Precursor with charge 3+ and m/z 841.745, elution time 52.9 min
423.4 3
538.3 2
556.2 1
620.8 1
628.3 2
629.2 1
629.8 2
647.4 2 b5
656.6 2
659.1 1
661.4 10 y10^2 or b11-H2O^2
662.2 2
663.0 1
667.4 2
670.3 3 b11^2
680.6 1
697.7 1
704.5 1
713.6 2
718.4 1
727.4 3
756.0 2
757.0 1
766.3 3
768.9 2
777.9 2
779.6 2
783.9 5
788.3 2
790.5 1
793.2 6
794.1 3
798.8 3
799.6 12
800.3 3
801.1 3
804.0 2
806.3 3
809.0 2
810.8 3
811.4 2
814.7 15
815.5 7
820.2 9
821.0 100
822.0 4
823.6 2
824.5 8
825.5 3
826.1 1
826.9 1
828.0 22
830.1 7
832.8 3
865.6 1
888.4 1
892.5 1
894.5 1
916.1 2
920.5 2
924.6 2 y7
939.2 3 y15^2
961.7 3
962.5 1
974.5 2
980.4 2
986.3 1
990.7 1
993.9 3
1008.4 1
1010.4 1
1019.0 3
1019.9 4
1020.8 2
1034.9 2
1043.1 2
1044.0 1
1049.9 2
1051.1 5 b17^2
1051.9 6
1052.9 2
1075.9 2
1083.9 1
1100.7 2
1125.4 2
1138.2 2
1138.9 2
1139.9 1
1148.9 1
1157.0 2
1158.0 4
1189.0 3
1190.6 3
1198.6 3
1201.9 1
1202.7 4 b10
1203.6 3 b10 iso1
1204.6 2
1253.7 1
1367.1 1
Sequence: M[Oxidation]TIREPTELDHLM[Oxidation]KEEDYLK - confident
Modified residues: oxidation on M1 and oxidation on M13; Molecular formula: C108H175N27O38S2; Calculated mass: 2522.2033 Da; Share of listed intensity explained: 8%; Bonds covered: 5 of 19; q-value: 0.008; Measured neutral mass: 2522.213 Da

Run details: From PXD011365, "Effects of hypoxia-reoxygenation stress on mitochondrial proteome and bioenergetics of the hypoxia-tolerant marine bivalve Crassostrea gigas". Species: Magallana gigas. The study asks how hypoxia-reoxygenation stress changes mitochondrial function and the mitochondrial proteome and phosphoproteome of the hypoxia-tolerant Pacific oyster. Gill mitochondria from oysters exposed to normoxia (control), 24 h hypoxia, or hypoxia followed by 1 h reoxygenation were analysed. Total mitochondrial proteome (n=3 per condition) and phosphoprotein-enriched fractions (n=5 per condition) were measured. Conditions of this sample: material: gill mitochondria. Digestion protease: trypsin. Frag. method: CID. Expect fragment mass errors of up to 0.5 m/z.